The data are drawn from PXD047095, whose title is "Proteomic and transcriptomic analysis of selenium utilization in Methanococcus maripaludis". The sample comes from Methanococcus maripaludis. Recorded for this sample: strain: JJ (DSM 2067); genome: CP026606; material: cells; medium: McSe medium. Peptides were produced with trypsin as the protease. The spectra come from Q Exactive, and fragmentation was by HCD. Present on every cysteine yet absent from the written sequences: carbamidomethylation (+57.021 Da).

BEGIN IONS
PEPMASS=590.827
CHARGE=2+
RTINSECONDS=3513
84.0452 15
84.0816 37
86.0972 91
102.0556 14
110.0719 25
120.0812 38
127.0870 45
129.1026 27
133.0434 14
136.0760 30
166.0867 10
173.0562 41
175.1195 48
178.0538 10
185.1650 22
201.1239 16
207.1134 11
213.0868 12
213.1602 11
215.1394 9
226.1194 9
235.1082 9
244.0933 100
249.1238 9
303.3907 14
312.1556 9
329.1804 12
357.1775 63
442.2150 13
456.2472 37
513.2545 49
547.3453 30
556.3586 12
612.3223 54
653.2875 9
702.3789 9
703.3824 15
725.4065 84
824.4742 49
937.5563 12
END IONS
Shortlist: {"[+43.0058]-EALVLVGHGSR": "good"}
PTMs: carbamylation on the N-terminus; Explained intensity: 57%; Cleavages seen: 7 of 10; Protein: Sirohydrochlorin cobaltochelatase (cbiX, P61819); Location: 2-12; Observed mass: 1179.639 Da; Order taken from the database: G7-S10
Peak assignments: b2 at 244.0933; imm(L/I) at 86.0972; b3 at 357.1775; y6 at 612.3223; y8 at 824.4742; y5 at 513.2545; y1 at 175.1195; b1 at 173.0562; b4 at 456.2472; imm(H) at 110.0719; LV-28 internal at 185.1650; imm(E-18) at 84.0452; imm(E) at 102.0556; y9 at 937.5563; a3 at 329.1804; LV internal at 213.1602